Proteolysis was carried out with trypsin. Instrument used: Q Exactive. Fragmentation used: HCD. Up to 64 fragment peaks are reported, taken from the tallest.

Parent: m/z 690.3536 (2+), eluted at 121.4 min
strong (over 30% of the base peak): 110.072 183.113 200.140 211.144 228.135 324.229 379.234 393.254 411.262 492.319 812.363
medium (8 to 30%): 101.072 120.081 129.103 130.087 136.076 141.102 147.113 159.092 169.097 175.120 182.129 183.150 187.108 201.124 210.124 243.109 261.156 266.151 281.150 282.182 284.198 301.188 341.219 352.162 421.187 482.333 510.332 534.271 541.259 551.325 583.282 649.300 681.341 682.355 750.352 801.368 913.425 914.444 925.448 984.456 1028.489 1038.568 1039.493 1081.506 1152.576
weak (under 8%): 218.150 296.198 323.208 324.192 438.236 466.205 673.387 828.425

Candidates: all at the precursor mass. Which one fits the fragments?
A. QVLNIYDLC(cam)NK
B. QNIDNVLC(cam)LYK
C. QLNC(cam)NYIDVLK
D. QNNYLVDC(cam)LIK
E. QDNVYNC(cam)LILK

Candidate A: QVLNIYDLC(cam)NK.

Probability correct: 99%
Peaks accounted for:
| m/z | ion |
|---|---|
| 101.072 | a1 |
| 129.103 | y1-H2O |
| 130.087 | y1-NH3 |
| 136.076 | immonium Y |
| 147.113 | y1 |
| 200.140 | a2 |
| 210.124 | b2-H2O |
| 228.135 | b2 |
| 261.156 | y2 |
| 323.208 | b3-H2O |
| 324.192 | b3-NH3 |
| 341.219 | b3 |
| 421.187 | y3 |
| 438.236 | b4-NH3 |
| 534.271 | y4 |
| 551.325 | b5-NH3 |
| 649.300 | y5 |
| 812.363 | y6 |
| 828.425 | b7-H2O |
| 925.448 | y7 |
| 1039.493 | y8 |
| 1152.576 | y9 |